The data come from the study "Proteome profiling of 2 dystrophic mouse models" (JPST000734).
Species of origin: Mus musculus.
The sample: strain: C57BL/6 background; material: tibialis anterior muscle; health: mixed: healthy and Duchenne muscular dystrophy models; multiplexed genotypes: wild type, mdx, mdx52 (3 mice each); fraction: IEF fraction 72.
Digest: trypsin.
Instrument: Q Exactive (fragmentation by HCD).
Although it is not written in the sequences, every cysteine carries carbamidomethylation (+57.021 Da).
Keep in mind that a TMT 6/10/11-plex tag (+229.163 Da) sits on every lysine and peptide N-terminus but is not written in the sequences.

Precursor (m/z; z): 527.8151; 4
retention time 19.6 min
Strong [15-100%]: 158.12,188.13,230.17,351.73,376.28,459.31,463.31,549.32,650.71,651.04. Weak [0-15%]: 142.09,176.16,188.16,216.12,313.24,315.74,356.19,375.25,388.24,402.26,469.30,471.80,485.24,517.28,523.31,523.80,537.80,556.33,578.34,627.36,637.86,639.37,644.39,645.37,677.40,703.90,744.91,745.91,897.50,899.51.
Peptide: KDENEKVDSK - 99%
Intensity explained: 46%
Bonds covered: 7 of 9
Neutral mass: 2107.231 Da
Residues whose order the peaks leave open: K1-D2, N4-E5
Assigned peaks:
m/z 376.28: y1
m/z 463.31: y2
m/z 578.34: y3
m/z 677.40: y4
m/z 639.37: y7^2
m/z 703.90: y8^2
m/z 351.73: b2^2
m/z 537.80: b5^2
m/z 549.32: b8^3
m/z 523.31: precursor-H2O^4
m/z 230.17: whole tag